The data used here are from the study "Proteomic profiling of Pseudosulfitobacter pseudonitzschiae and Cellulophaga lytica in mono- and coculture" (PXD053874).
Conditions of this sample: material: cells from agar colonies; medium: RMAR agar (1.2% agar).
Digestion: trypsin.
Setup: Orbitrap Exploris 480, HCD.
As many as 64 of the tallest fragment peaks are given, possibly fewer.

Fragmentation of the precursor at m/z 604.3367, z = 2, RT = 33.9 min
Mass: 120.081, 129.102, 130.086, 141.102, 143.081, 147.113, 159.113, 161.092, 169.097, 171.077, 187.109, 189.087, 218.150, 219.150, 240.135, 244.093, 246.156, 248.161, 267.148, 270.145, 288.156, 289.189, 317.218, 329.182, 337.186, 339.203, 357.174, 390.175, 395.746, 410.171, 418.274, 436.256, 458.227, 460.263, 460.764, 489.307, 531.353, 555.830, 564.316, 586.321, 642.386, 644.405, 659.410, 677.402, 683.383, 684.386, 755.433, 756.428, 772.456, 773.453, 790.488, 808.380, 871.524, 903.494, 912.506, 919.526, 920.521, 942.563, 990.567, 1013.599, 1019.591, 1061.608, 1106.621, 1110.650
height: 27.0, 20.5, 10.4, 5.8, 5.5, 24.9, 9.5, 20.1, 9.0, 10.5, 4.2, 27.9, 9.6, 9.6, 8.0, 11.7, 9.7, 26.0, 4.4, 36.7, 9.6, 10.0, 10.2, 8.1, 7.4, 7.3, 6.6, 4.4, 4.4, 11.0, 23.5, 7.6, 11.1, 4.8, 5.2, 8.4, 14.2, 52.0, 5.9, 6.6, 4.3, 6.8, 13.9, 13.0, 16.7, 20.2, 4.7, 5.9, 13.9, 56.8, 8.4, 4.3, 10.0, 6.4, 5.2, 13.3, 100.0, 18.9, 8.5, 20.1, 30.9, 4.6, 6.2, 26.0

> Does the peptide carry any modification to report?
None to report.

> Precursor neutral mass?
Multiplying (m/z − 1.00728) by 2 gives a neutral mass of 1206.659 Da.

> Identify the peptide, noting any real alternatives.
TSVFNQLTGLK, near certain

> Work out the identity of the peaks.
m/z 920.521: y8+
m/z 773.453: y7+
m/z 270.145: b3-H2O+
m/z 1019.591: y9+
m/z 189.087: b2+
m/z 120.081: immonium F
m/z 147.113: y1+
m/z 129.102: y1-H2O+
m/z 161.092: a2+
m/z 531.353: y5+
m/z 659.410: y6+
m/z 171.077: b2-H2O+
m/z 130.086: y1-NH3+
m/z 317.218: y3+
m/z 288.156: b3+
m/z 159.113: int(SV-CO)
m/z 169.097: int(SV-H2O)
m/z 903.494: y8-NH3+
m/z 1106.621: y10+
m/z 756.428: y7-NH3+
m/z 460.764: y8++
m/z 390.175: int(FNQ)
m/z 642.386: y6-NH3+
m/z 187.109: int(SV)